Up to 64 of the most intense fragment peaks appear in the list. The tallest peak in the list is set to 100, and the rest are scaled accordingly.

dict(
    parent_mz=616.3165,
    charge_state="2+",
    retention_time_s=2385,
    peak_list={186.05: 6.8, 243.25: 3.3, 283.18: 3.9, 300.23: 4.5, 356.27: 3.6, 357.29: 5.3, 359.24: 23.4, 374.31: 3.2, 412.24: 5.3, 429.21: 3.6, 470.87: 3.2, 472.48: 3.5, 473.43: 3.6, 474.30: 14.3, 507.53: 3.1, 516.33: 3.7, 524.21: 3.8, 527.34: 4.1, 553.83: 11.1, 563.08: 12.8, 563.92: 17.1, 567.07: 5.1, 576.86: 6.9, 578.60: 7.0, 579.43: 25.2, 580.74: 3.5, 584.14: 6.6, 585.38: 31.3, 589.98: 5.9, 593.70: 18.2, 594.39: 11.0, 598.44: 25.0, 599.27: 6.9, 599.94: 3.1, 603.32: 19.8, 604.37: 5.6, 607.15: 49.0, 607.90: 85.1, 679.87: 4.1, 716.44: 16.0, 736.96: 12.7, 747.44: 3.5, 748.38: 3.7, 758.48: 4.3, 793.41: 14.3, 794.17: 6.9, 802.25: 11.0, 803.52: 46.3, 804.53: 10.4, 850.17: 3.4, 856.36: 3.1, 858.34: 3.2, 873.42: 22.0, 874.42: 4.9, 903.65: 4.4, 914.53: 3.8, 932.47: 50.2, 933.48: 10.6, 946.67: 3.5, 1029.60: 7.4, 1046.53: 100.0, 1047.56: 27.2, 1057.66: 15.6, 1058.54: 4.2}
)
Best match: K[+57.0215]NESLEDALR
Probability correct: 0.50
Other candidates: [+57.0215]-KNESLEDALR (0.40)
Protein: Small ribosomal subunit protein bS21 (rpsU, A6QHB8)
Position in protein: 8-17
Organism: Staphylococcus aureus
Measured neutral mass: 1230.618 Da
Ion assignments (top candidate): 359.24 (y3+ +ALR) | 474.30 (y4+ +D) | 603.32 (y5+ +E) | 716.44 (y6+ +L) | 803.52 (y7+ +S) | 932.47 (y8+ +E) | 1046.53 (y9+ +N) | 300.23 (b2+ +K[+57.0215]N) | 429.21 (b3+ +E) | 516.33 (b4+ +S) | 758.48 (b6+ +LE) | 873.42 (b7+ +D) | 1057.66 (b9+ +AL) | 914.53 (y8-H2O+) | 283.18 (b2-NH3+) | 412.24 (b3-NH3+) | 856.36 (b7-NH3+) | 607.15 (precursor-H2O++) | 604.37 (y5+ M+1) | 804.53 (y7+ M+1) | 874.42 (b7+ M+1) | 933.48 (y8+ M+1) | 1047.56 (y9+ M+1) | 1058.54 (b9+ M+1)

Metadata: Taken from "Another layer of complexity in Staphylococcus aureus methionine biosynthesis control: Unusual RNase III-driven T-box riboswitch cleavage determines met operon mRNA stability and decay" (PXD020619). The biological source of the sample is Staphylococcus aureus subsp. aureus str. Newman. Recorded for this sample: strain: Newman; material: cells; medium: chemically defined medium without methionine; treatment: methionine addition after methionine deprivation; dose: 10 mM methionine; time: 240 min after methionine addition; method: Orbitrap Elite, label-free. Proteolysis: trypsin. Peptide fragmentation: CID. Fragment tolerance: 0.5 m/z.